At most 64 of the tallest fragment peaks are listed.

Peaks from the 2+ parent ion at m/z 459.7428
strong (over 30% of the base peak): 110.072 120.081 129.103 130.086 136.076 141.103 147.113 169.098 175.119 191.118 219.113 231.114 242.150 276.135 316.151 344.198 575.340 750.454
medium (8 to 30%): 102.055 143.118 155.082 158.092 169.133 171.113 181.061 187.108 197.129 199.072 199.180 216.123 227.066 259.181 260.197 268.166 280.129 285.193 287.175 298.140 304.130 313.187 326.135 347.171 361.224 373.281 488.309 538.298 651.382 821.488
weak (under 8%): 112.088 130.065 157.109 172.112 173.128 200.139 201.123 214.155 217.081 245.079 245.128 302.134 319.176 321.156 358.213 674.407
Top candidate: EDVSDLLK (confidence 0.99)
Modifications: none
Chemical formula: C39H67N9O16
Monoisotopic mass: 917.4706 Da
Matched intensity: 25%
Backbone bonds with an ion: 6 of 7
Protein match: Serine--tRNA ligase, cytoplasmic (NCU01443, Q7RWF9)
Location: 71-78
Species: Neurospora crassa
Precursor neutral mass: 917.471 Da
Residues whose order the peaks leave open: E1-D2
Fragment matches: 575.34 (y5), 129.10 (y1-18), 147.11 (y1), 316.15 (a3), 130.09 (y1-17), 260.20 (y2), 227.07 (b2-18), 373.28 (y3), 326.14 (b3-18), 102.06 (a1), 488.31 (y4), 302.13 (DVS internal), 674.41 (y6), 217.08 (a2), 245.08 (b2)

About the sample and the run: The sample material stems from Neurospora crassa. Peptides were generated by digestion with trypsin. Instrument used: Q Exactive.